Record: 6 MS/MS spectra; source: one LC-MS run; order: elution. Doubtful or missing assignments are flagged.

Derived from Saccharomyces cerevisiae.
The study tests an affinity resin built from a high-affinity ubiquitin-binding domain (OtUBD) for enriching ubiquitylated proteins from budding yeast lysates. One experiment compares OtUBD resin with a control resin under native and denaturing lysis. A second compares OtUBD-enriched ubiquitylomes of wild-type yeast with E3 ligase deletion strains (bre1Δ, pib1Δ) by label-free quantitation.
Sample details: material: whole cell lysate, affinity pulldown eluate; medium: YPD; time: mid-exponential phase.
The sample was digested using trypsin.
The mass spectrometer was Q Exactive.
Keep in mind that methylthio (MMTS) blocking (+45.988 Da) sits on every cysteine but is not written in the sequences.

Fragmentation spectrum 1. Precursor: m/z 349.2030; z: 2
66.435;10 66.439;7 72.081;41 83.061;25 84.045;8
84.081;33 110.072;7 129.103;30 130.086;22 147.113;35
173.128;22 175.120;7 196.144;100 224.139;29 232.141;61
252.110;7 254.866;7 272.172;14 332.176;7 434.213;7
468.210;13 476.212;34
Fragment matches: none
Likeliest peptide: no peptide assigned

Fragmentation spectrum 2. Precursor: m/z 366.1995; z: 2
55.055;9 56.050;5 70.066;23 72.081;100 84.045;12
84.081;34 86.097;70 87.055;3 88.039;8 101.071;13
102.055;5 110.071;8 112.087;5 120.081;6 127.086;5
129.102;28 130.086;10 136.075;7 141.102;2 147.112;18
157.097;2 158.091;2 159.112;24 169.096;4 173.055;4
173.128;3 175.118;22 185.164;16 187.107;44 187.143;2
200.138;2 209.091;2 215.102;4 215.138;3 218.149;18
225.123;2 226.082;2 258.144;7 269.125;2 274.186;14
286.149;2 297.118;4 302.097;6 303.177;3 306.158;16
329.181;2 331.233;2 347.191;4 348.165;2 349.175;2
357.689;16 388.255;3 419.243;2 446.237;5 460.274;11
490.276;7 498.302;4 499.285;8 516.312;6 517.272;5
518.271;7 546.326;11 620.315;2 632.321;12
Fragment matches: 72.081 = Imm-V | 84.045 = Imm-E-H2O | 84.081 = Imm-K-NH3 | 86.097 = Imm-L/I | 88.039 = a1 | 102.055 = Imm-E | 129.102 = y1-H2O | 130.086 = y1-NH3 | 147.112 = y1 | 173.055 = b2 | 200.138 = y2-H2O | 218.149 = y2 | 329.181 = y3-H2O | 347.191 = y3 | 357.689 = precursor-NH3^2 | 460.274 = y4
Likeliest peptide: DGVIEAK 85%

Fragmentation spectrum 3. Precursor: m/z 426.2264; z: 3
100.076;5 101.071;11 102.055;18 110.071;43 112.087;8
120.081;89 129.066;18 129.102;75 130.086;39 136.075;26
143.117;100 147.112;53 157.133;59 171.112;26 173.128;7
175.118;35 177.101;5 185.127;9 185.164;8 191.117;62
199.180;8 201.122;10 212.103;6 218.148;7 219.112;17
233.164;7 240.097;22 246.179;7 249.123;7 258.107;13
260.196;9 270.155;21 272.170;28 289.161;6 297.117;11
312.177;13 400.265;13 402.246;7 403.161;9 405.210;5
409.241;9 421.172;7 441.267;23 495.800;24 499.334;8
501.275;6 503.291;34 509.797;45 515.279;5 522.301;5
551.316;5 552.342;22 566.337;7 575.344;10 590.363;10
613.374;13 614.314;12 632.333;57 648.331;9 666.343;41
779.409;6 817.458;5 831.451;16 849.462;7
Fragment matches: none
Likeliest peptide: unidentified

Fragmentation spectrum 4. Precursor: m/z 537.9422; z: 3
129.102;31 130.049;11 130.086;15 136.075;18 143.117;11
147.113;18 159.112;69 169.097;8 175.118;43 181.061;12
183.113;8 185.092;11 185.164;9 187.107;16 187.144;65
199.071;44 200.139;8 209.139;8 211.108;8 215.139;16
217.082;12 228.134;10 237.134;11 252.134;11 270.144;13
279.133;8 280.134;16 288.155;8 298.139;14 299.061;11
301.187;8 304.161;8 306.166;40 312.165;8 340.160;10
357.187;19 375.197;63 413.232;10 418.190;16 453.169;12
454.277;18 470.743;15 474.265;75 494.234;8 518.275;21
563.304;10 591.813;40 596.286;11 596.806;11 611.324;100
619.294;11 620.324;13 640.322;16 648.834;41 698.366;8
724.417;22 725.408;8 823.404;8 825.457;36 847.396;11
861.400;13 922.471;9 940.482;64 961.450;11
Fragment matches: none
Likeliest peptide: unidentified

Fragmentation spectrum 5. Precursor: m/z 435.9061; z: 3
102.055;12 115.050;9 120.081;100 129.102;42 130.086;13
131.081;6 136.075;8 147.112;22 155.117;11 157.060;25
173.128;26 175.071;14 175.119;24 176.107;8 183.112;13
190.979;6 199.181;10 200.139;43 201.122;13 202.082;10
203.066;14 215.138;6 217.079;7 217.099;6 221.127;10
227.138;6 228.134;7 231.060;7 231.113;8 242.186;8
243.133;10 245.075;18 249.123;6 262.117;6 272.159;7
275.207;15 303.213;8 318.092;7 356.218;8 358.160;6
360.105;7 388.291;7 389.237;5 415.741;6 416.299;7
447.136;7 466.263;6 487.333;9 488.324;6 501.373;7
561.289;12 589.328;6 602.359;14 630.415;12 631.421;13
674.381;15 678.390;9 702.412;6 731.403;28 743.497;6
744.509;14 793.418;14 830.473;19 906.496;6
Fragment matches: 102.055 = Imm-E | 129.102 = b2^2 | 130.086 = y1-NH3 | 147.112 = y1 | 231.113 = y4-NH3^2 | 731.403 = b7
Likeliest peptide: KKTSAQSPTTEK 40%

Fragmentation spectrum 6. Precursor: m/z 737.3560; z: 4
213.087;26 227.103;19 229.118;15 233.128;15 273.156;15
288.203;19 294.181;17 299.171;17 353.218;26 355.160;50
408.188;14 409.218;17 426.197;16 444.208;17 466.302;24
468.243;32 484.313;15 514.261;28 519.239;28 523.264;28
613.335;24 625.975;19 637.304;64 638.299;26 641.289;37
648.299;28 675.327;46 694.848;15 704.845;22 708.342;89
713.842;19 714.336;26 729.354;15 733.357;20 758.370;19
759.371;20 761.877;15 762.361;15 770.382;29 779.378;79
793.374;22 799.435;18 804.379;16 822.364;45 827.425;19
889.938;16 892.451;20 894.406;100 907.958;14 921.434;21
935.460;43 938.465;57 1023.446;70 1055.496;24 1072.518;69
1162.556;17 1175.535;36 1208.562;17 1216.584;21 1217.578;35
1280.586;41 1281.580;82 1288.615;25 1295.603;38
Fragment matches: none
Likeliest peptide: no peptide assigned